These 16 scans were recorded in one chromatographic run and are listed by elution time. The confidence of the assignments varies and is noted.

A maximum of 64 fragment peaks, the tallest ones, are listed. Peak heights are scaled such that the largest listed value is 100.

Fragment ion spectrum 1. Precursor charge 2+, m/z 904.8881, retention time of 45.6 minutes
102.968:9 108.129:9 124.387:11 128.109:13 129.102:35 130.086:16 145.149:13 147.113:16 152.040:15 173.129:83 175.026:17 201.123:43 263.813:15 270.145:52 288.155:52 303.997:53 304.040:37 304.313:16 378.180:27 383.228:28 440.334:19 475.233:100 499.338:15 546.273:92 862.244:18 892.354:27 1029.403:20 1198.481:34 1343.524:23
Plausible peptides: {"SISIAC[+57.0215]M[+15.9949]HC[+57.0215]ADAPC[+57.0215]AK isolated at M+1": "90%"}
Modifications: carbamidomethylation on C6, oxidation on M7, carbamidomethylation on C9 and carbamidomethylation on C14 | Neutral mass: 1807.762 Da (M+1 peak)
Fragment ions: 129.102 (y1-18), 130.086 (y1-17), 147.113 (y1), 173.129 (a2), 201.123 (b2), 270.145 (b3-18), 288.155 (b3), 378.180 (y3), 383.228 (b4-18), 475.233 (y4), 546.273 (y5), 1343.524 (y12-64)

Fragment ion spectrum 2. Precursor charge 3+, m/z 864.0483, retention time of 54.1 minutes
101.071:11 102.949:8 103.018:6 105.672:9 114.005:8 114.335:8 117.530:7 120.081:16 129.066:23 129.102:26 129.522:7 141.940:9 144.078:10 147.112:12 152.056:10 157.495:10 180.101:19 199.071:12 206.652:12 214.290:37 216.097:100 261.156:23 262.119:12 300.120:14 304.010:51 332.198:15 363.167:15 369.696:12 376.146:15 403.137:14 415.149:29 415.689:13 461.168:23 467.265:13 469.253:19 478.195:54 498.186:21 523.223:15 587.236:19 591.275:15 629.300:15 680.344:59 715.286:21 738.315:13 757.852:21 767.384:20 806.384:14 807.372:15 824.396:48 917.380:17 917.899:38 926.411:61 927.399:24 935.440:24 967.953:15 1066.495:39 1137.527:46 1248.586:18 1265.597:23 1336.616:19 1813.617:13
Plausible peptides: {"TNFDIM[+15.9949]PSDDTAQANQGSPNHANK isolated at M+1": "99%"}
Modifications: oxidation on M6 | Neutral mass: 2589.123 Da (M+1 peak)
Fragment ions: 101.071 (imm. Q), 120.081 (imm. F), 129.102 (y1-18), 147.112 (y1), 199.071 (b2-17), 216.097 (b2), 261.156 (y2), 262.119 (int(NF)), 300.120 (int(PSD)), 332.198 (y3), 363.167 (b3), 461.168 (b4-17), 469.253 (y4), 478.195 (b4), 523.223 (int(FDIM[+15.9949])), 591.275 (b5), 680.344 (y6), 738.315 (b6), 767.384 (y7), 806.384 (y8-18), 807.372 (y8-17), 824.396 (y8), 917.899 (y18-17^2), 926.411 (y18^2), 935.440 (y9-17), 1066.495 (y10), 1137.527 (y11), 1248.586 (y12-17), 1265.597 (y12), 1336.616 (y13)

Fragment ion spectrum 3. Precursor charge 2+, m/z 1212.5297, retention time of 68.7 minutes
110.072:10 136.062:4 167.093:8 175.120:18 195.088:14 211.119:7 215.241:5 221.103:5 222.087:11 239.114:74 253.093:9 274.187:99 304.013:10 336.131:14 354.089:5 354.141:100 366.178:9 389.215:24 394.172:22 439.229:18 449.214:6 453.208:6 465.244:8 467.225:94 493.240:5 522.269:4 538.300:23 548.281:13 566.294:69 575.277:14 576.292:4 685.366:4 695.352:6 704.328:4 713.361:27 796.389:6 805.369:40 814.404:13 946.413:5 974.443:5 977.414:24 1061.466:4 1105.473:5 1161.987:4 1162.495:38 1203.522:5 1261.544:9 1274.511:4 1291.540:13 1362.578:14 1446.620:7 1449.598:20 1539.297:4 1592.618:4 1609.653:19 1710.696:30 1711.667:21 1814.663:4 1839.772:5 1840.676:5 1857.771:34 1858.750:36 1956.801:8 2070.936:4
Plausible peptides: {"THDLVFTC[+57.0215]SAEGQGDTEADDVR isolated at M+1": "99%"}
Modifications: carbamidomethylation on C8 | Neutral mass: 2423.045 Da (M+1 peak)
Fragment ions: 110.072 (imm. H), 175.120 (y1), 211.119 (a2), 221.103 (b2-18), 239.114 (b2), 253.093 (int(HD)), 274.187 (y2), 336.131 (b3-18), 354.141 (b3), 366.178 (int(HDL)), 389.215 (y3), 439.229 (a4), 449.214 (b4-18), 465.244 (int(HDLV)), 467.225 (b4), 538.300 (a5), 548.281 (b5-18), 566.294 (b5), 575.277 (y5), 685.366 (a6), 695.352 (b6-18), 704.328 (y6), 713.361 (b6), 796.389 (b7-18), 805.369 (y7), 814.404 (b7), 974.443 (b8), 977.414 (y9), 1061.466 (b9), 1105.473 (y10), 1162.495 (y11), 1203.522 (p-17^2), 1261.544 (b11), 1274.511 (y12-17), 1291.540 (y12), 1362.578 (y13), 1446.620 (b13), 1449.598 (y14), 1592.618 (y15-17), 1609.653 (y15), 1710.696 (y16), 1839.772 (y17-18), 1857.771 (y17), 1956.801 (y18)

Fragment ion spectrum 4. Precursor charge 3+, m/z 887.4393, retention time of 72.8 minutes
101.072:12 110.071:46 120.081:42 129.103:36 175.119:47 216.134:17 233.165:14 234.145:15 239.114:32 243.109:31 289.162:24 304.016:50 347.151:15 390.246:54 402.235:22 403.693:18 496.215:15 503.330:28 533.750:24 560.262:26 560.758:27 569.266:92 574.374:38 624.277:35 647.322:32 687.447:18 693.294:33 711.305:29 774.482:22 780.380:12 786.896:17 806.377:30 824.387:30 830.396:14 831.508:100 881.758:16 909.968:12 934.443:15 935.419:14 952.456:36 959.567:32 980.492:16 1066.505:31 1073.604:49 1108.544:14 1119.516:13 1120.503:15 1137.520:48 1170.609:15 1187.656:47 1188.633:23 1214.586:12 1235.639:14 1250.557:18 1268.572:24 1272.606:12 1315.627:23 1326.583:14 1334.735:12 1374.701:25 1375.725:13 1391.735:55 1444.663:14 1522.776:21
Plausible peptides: {"HTQEQSLQNAMGFNNQGSLAISKR isolated at M+1": "99%"}
Modifications: none | Neutral mass: 2659.296 Da (M+1 peak)
Fragment ions: 101.072 (imm. Q), 110.071 (imm. H), 120.081 (imm. F), 175.119 (y1), 216.134 (int(SK)), 239.114 (b2), 243.109 (int(QN)), 347.151 (b6-18^2), 390.246 (y3), 403.693 (b7-18^2), 496.215 (b4), 503.330 (y4), 533.750 (b9^2), 560.262 (b10-18^2), 560.758 (b10-17^2), 569.266 (b10^2), 574.374 (y5), 624.277 (b5), 687.447 (y6), 693.294 (b6-18), 711.305 (b6), 774.482 (y7), 806.377 (b7-18), 824.387 (b7), 831.508 (y8), 934.443 (b8-18), 935.419 (b8-17), 952.456 (b8), 959.567 (y9), 1066.505 (b9), 1073.604 (y10), 1119.516 (b10-18), 1120.503 (b10-17), 1137.520 (b10), 1170.609 (y11-17), 1187.656 (y11), 1250.557 (b11-18), 1268.572 (b11), 1334.735 (y12), 1374.701 (y13-17), 1391.735 (y13), 1522.776 (y14)

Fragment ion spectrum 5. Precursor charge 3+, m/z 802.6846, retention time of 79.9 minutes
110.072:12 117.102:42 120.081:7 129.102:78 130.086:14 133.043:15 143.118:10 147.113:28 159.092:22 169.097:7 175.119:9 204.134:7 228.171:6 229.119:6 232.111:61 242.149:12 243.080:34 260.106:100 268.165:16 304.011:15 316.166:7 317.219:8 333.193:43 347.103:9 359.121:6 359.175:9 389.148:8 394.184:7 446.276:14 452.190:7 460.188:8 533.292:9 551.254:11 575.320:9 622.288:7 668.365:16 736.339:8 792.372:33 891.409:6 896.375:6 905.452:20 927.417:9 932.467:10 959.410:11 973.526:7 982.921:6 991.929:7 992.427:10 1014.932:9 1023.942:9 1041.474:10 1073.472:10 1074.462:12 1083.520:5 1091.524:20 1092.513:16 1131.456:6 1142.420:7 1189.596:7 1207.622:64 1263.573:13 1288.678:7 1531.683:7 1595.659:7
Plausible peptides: {"VC[+57.0215]VEGAGHANM[+15.9949]GDGELGC[+57.0215]ELWK isolated at M+1": "99%"}
Modifications: carbamidomethylation on C2, oxidation on M11 and carbamidomethylation on C18 | Neutral mass: 2405.032 Da (M+1 peak)
Fragment ions: 110.072 (imm. H), 129.102 (y1-18), 130.086 (y1-17), 133.043 (imm. C(cam)), 147.113 (y1), 159.092 (imm. W), 229.119 (int(VE)), 232.111 (a2), 260.106 (b2), 316.166 (y2-17), 333.193 (y2), 347.103 (int(GC[+57.0215]E)), 359.121 (int(GDGE)), 359.175 (b3), 389.148 (int(C[+57.0215]VE)), 446.276 (y3), 460.188 (int(ELGC[+57.0215])), 575.320 (y4), 792.372 (y6), 905.452 (y7), 927.417 (y18-64^2), 959.410 (y18^2), 1014.932 (y19-18^2), 1023.942 (y19^2), 1041.474 (y20-64^2), 1073.472 (y20^2), 1091.524 (y9), 1263.573 (y11), 1531.683 (y14-64)

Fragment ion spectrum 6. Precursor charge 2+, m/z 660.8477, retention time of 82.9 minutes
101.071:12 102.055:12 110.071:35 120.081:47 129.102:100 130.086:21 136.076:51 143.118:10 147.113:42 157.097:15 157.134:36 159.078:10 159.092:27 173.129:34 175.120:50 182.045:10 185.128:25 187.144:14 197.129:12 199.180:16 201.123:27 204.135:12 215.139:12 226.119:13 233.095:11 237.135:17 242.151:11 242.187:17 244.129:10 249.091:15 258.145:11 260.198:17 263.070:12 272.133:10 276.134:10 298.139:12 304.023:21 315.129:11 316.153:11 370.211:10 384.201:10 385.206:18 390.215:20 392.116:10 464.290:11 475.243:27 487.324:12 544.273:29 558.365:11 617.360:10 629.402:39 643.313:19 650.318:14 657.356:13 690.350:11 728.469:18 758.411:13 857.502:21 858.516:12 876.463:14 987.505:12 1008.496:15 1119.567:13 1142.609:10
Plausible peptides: {"LSDM[+15.9949]EVAANILK isolated at M+1": "99%"}
Modifications: oxidation on M4 | Neutral mass: 1319.681 Da (M+1 peak)
Fragment ions: 102.055 (imm. E), 129.102 (y1-18), 130.086 (y1-17), 147.113 (y1), 173.129 (a2), 201.123 (b2), 242.151 (int(VAA)), 242.187 (y2-18), 260.198 (y2), 298.139 (b3-18), 316.153 (b3), 370.211 (int(AANI)), 392.116 (int(DM[+15.9949]E)), 487.324 (y4), 558.365 (y5), 629.402 (y6), 728.469 (y7), 857.502 (y8), 987.505 (y9-17), 1119.567 (y10), 1142.609 (y11-64)

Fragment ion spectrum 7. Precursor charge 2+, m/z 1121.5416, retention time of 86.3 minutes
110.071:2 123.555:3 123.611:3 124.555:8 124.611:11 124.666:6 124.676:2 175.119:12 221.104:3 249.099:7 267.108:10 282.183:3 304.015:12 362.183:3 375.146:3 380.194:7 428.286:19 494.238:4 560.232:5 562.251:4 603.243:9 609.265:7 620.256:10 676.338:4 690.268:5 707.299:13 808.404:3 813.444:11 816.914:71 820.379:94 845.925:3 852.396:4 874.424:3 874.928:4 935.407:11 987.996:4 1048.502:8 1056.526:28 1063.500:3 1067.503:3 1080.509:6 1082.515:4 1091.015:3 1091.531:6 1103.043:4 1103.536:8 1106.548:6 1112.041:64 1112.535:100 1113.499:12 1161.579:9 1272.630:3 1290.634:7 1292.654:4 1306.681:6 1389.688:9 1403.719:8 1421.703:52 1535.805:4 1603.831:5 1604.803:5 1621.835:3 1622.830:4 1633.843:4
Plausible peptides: {"EHLNDSRVEIIDISPMGC[+57.0215]R isolated at M+1": "99%"}
Modifications: carbamidomethylation on C18 | Neutral mass: 2241.069 Da (M+1 peak)
Fragment ions: 110.071 (imm. H), 175.119 (y1), 249.099 (b2-18), 267.108 (b2), 362.183 (b3-18), 375.146 (y3-17), 380.194 (b3), 494.238 (b4), 603.243 (y5-17), 609.265 (b5), 620.256 (y5), 690.268 (y6-17), 707.299 (y6), 808.404 (y14-17^2), 816.914 (y14^2), 820.379 (y7), 852.396 (b7), 874.424 (y15^2), 874.928 (y15^2 M+1), 935.407 (y8), 987.996 (y17^2), 1048.502 (y9), 1056.526 (y18^2), 1080.509 (b9), 1112.041 (p-18^2), 1112.535 (p-17^2), 1161.579 (y10), 1272.630 (y11-18), 1290.634 (y11), 1306.681 (b11), 1389.688 (y12), 1421.703 (b12), 1603.831 (b14-18), 1604.803 (b14-17), 1621.835 (b14), 1622.830 (b14 M+1)

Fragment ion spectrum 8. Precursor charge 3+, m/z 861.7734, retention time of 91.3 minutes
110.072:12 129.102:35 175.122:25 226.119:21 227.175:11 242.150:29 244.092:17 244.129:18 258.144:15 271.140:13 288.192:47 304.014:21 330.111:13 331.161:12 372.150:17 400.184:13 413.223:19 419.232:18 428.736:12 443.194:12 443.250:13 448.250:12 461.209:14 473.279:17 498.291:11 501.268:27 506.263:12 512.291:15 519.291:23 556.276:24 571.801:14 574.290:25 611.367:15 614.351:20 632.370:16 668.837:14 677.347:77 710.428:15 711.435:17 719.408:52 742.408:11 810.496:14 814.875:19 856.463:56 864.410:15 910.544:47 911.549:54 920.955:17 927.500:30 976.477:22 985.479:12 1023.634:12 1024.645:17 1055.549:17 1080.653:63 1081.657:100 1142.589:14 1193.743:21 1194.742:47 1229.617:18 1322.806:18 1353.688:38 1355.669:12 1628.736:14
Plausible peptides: {"DKSGIIQLVC[+57.0215]DPNSQAHSIASSVR isolated at M+1": "99%"}
Modifications: carbamidomethylation on C10 | Neutral mass: 2582.298 Da (M+1 peak)
Fragment ions: 110.072 (imm. H), 175.122 (y1), 226.119 (b2-18), 227.175 (int(II)), 242.150 (int(IQ)), 244.129 (b2), 258.144 (int(SGI)), 331.161 (b3), 428.736 (y8^2), 448.250 (y4), 501.268 (b5), 519.291 (y5), 571.801 (y11^2), 614.351 (b6), 632.370 (y6), 668.837 (y13-17^2), 677.347 (y13^2), 719.408 (y7), 742.408 (b7), 814.875 (y15^2), 856.463 (y8), 864.410 (y16^2), 920.955 (y17^2), 927.500 (y9), 976.477 (y18-17^2), 1055.549 (y10), 1142.589 (y11), 1229.617 (b11), 1353.688 (y13), 1628.736 (y15)

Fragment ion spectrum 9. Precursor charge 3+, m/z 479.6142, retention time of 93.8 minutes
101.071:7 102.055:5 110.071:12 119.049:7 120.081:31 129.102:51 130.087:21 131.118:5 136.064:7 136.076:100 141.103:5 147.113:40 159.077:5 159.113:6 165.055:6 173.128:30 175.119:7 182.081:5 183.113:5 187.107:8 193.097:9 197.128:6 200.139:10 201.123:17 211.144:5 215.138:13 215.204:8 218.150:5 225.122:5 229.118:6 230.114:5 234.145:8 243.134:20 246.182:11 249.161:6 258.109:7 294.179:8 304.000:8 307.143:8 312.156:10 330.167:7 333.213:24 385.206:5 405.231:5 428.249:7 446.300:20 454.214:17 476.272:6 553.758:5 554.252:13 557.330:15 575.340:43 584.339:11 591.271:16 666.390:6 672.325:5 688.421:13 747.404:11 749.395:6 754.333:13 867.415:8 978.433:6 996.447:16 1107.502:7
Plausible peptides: {"AKIDVGYIELSVK isolated at M+2": "99%"}
Modifications: none | Neutral mass: 1435.821 Da (M+2 peak)
Fragment ions: 102.055 (imm. E), 129.102 (y1-18), 130.087 (y1-17), 136.076 (imm. Y), 147.113 (y1), 159.113 (int(SV-28)), 173.128 (int(LS-28)), 183.113 (b2-17), 187.107 (int(SV)), 200.139 (b2), 201.123 (int(LS)), 215.138 (y4-17^2), 225.122 (int(IE-18)), 229.118 (int(ID)), 243.134 (int(IE)), 246.182 (y2), 312.156 (int(ELS-18)), 330.167 (int(ELS)), 333.213 (y3), 385.206 (int(IDVG)), 428.249 (b4), 446.300 (y4), 557.330 (y5-18), 575.340 (y5), 584.339 (b6), 688.421 (y6), 747.404 (b7)

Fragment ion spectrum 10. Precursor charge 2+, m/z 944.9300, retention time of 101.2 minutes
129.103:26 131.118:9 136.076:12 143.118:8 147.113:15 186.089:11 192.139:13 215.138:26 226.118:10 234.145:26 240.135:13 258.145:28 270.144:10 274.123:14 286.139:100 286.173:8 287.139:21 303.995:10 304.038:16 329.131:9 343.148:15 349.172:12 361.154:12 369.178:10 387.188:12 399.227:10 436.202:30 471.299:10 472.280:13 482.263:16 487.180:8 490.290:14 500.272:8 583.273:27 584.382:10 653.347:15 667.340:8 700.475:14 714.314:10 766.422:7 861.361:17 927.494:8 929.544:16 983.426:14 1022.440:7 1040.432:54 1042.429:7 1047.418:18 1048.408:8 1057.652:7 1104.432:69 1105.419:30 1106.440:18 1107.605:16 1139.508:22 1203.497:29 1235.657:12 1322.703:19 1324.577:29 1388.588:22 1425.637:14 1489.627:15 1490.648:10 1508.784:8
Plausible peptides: {"DGILTGQVGGEM[+15.9949]MFSDSK isolated at M+1": "95%"}
Modifications: oxidation on M12 | Neutral mass: 1887.845 Da (M+1 peak)
Fragment ions: 129.103 (y1-18), 147.113 (y1), 186.089 (int(GQ)), 215.138 (int(LT)), 234.145 (y2), 258.145 (a3), 286.139 (b3), 349.172 (y3), 399.227 (b4), 436.202 (y4), 472.280 (a5), 482.263 (b5-18), 500.272 (b5), 583.273 (y5), 667.340 (b7-18), 714.314 (y6), 766.422 (b8-18), 861.361 (y7), 1040.432 (y10-64), 1047.418 (y9), 1104.432 (y10), 1139.508 (y11-64), 1203.497 (y11), 1324.577 (y13-64), 1388.588 (y13), 1425.637 (y14-64), 1489.627 (y14)

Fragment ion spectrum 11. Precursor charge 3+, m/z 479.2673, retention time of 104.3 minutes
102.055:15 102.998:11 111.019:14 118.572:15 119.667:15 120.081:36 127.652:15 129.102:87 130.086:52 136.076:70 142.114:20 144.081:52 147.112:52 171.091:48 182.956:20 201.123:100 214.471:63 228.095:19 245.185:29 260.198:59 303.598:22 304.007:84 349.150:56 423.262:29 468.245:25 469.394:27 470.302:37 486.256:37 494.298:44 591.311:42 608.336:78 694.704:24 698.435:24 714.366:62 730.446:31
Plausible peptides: {"DLKLDELNAYIK isolated at M+1": "99%"}
Modifications: none | Neutral mass: 1434.780 Da (M+1 peak)
Fragment ions: 102.055 (imm. E), 129.102 (y1-18), 130.086 (y1-17), 136.076 (imm. Y), 147.112 (y1), 201.123 (a2), 260.198 (y2), 349.150 (int(NAY)), 423.262 (y3), 470.302 (b4), 486.256 (int(KLDE)), 494.298 (y4), 591.311 (y5-17), 608.336 (y5), 714.366 (b6)

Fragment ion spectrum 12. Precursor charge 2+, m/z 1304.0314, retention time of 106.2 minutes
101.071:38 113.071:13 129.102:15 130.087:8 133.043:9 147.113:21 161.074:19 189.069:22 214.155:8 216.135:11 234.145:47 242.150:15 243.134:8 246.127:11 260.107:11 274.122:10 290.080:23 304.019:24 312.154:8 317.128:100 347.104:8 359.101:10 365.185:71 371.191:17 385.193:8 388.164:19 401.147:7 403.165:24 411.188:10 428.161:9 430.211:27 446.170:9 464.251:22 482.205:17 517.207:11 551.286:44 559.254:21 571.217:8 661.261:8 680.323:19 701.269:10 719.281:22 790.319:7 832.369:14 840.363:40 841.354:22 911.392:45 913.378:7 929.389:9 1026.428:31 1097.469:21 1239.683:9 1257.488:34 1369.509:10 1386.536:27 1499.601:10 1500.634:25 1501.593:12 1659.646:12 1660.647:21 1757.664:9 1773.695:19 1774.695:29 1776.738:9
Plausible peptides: {"GMQLEC[+57.0215]INC[+57.0215]LEC[+57.0215]ADAC[+57.0215]ESVMSK isolated at M+2": "98%"}
Modifications: carbamidomethylation on C6, carbamidomethylation on C9, carbamidomethylation on C12 and carbamidomethylation on C16 | Neutral mass: 2606.048 Da (M+2 peak)
Fragment ions: 101.071 (imm. Q), 129.102 (y1-18), 130.087 (y1-17), 133.043 (imm. C(cam)), 147.113 (y1), 161.074 (a2), 189.069 (b2), 214.155 (int(QL-28)), 216.135 (y2-18), 234.145 (y2), 242.150 (int(QL)), 243.134 (int(LE)), 246.127 (int(C[+57.0215]I-28)), 260.107 (int(MQ)), 274.122 (int(C[+57.0215]I)), 290.080 (int(EC[+57.0215])), 317.128 (b3), 347.104 (int(C[+57.0215]AD)), 365.185 (y3), 371.191 (int(QLE)), 388.164 (int(C[+57.0215]IN)), 403.165 (int(LEC[+57.0215])), 430.211 (b4), 464.251 (y4), 517.207 (int(EC[+57.0215]IN)), 551.286 (y5), 559.254 (b5), 680.323 (y6), 701.269 (b6-18), 719.281 (b6), 832.369 (b7), 840.363 (y7), 911.392 (y8), 929.389 (b8-17), 1026.428 (y9), 1097.469 (y10), 1257.488 (y11), 1369.509 (y12-17), 1386.536 (y12), 1499.601 (y13), 1659.646 (y14), 1660.647 (y14 M+1), 1773.695 (y15), 1774.695 (y15 M+1)

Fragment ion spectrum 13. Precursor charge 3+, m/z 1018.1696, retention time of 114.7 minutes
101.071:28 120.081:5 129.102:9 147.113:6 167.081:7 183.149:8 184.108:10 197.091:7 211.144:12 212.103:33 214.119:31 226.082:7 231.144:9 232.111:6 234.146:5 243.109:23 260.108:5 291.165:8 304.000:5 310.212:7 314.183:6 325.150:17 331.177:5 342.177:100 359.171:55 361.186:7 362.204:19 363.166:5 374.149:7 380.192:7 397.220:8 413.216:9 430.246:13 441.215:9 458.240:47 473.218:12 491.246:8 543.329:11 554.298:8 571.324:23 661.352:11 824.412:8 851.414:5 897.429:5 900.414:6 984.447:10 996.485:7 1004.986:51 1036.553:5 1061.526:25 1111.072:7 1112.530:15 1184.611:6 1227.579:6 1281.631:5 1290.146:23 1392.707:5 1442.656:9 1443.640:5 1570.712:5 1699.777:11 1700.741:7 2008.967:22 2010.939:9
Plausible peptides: {"VNQMPNFVLPLVEQSQDKC[+57.0215]YGLEAGSK isolated at M+1": "99%"}
Modifications: carbamidomethylation on C19 | Neutral mass: 3051.487 Da (M+1 peak)
Fragment ions: 101.071 (imm. Q), 120.081 (imm. F), 129.102 (y1-18), 147.113 (y1), 183.149 (int(LP-28)), 184.108 (int(PN-28)), 197.091 (b2-17), 211.144 (int(LP)), 212.103 (int(PN)), 214.119 (b2), 232.111 (int(QM-28)), 234.146 (y2), 243.109 (int(NQ)), 260.108 (int(QM)), 291.165 (y3), 310.212 (int(VLP)), 314.183 (a3), 325.150 (b3-17), 331.177 (y7^2), 342.177 (b3), 359.171 (int(PNF)), 361.186 (int(NFV)), 362.204 (y4), 374.149 (int(NQM)), 458.240 (int(PNFV)), 473.218 (b4), 491.246 (y5), 571.324 (int(PNFVL)), 661.352 (y7), 824.412 (y8), 984.447 (y9), 1004.986 (y18^2), 1061.526 (y19^2), 1111.072 (y20^2), 1281.631 (y23-17^2), 1290.146 (y23^2), 1442.656 (y13), 1570.712 (y14), 2008.967 (y18)

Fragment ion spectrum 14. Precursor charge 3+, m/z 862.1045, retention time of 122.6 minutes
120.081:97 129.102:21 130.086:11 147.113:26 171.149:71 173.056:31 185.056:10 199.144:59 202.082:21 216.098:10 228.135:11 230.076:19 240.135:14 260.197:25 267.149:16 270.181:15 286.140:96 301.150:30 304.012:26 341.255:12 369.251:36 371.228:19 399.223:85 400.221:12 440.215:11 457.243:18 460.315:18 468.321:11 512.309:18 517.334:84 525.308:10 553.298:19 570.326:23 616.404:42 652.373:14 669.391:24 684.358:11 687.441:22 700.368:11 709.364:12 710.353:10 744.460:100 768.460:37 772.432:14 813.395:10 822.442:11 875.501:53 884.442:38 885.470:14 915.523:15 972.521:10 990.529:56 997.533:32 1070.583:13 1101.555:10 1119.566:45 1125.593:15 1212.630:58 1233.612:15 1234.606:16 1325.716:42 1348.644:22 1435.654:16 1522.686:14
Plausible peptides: {"VVIGVSNVFFSSN[+0.9840]NEDMGAVGSLIK": "55%", "VVIGVSNVFFSSNN[+0.9840]EDMGAVGSLIK": "45%"}
Neutral mass: 2583.292 Da
Fragment ions, taking the likeliest candidate: 120.081 (imm. F), 129.102 (y1-18), 130.086 (y1-17), 147.113 (y1), 171.149 (a2), 199.144 (b2), 202.082 (int(SN)), 228.135 (int(GAV)), 230.076 (int(N[+0.9840]N)), 260.197 (y2), 270.181 (int(VIG)), 301.150 (int(VSN)), 341.255 (a4), 369.251 (b4), 371.228 (int(GSLI)), 400.221 (int(VSNV)), 460.315 (y4), 468.321 (b5), 517.334 (y5), 616.404 (y6), 652.373 (b7-17), 669.391 (b7), 687.441 (y7), 744.460 (y8), 768.460 (b8), 875.501 (y9), 915.523 (b9), 972.521 (y10-18), 990.529 (y10), 1101.555 (y11-18), 1119.566 (y11), 1233.612 (y12), 1234.606 (y24-17^2), 1348.644 (y13), 1435.654 (y14), 1522.686 (y15)

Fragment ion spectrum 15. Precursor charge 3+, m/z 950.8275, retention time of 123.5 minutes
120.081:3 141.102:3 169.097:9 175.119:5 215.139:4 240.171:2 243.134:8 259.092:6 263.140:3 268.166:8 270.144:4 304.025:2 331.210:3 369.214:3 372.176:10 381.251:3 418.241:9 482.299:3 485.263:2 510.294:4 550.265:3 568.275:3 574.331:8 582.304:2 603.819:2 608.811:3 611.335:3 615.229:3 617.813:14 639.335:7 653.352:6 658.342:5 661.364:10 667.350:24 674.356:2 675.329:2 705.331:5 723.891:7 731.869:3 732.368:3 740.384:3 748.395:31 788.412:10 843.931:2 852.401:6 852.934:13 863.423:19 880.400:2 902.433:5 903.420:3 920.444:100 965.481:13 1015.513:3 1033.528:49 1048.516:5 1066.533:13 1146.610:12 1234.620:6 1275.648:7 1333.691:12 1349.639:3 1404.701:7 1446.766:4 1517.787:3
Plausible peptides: {"N[-17.0265]NDKIHFITPAVIEEILGDSSGVSGVR": "35%", "NN[-17.0265]DKIHFITPAVIEEILGDSSGVSGVR": "35%", "other": "30%"}
Neutral mass: 2849.461 Da
Fragment ions, taking the likeliest candidate: 120.081 (imm. F), 141.102 (int(PA-28)), 169.097 (int(PA)), 175.119 (y1), 215.139 (int(IT)), 243.134 (int(IE)), 259.092 (int(EE)), 268.166 (int(PAV)), 270.144 (int(TPA)), 331.210 (y3), 369.214 (int(TPAV)), 372.176 (int(IEE)), 381.251 (int(PAVI)), 418.241 (y4), 485.263 (int(IEEI)), 510.294 (int(PAVIE)), 550.265 (b5-18), 568.275 (b5), 574.331 (y6), 608.811 (b11-18^2), 617.813 (b11^2), 639.335 (int(PAVIEE)), 658.342 (b12-18^2), 661.364 (y7), 667.350 (b12^2), 705.331 (b6), 723.891 (b13^2), 748.395 (y8), 788.412 (b14^2), 843.931 (b15-18^2), 852.401 (b7), 852.934 (b15^2), 863.423 (y9), 902.433 (y10-18), 903.420 (y10-17), 920.444 (y10), 965.481 (b8), 1015.513 (y11-18), 1033.528 (y11), 1048.516 (b9-18), 1066.533 (b9), 1146.610 (y12), 1234.620 (b11), 1275.648 (y13), 1333.691 (b12), 1404.701 (y14), 1446.766 (b13), 1517.787 (y15)

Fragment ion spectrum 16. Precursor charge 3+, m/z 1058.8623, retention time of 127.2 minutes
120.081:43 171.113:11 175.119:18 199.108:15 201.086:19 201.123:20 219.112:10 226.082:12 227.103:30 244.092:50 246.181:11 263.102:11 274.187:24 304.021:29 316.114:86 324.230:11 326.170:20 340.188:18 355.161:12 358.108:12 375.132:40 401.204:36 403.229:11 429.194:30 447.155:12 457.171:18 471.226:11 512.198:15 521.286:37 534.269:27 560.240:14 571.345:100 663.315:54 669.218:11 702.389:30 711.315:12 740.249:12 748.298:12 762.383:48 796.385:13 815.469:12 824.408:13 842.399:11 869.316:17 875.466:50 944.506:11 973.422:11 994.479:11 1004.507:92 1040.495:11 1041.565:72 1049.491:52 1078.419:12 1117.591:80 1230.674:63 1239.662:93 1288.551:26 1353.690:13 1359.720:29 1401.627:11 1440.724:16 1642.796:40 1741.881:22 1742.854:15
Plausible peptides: {"AEDIMGMNESPLIFALSNPTPEIMPEVVK isolated at M+2": "99%"}
Modifications: none | Neutral mass: 3173.565 Da (M+2 peak)
Fragment ions: 120.081 (imm. F), 201.086 (b2), 246.181 (y2), 316.114 (b3), 324.230 (int(PLI)), 326.170 (int(PEV)), 340.188 (int(PEI)), 375.132 (int(MNE)), 401.204 (a4), 429.194 (b4), 471.226 (int(PEIM)), 521.286 (y9^2), 560.240 (b5), 571.345 (y5), 702.389 (y6), 748.298 (b7), 815.469 (y7), 944.506 (y8), 1041.565 (y9), 1078.419 (b10), 1239.662 (y11), 1288.551 (b12), 1353.690 (y12), 1401.627 (b13), 1440.724 (y13)

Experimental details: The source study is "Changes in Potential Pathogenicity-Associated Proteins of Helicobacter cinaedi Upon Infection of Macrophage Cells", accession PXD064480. The sample was sourced from Helicobacter cinaedi CCUG 18818 = ATCC BAA-847. Sample conditions: strain: ATCC BAA-847. Proteins were digested with trypsin. Instrument: Q Exactive HF.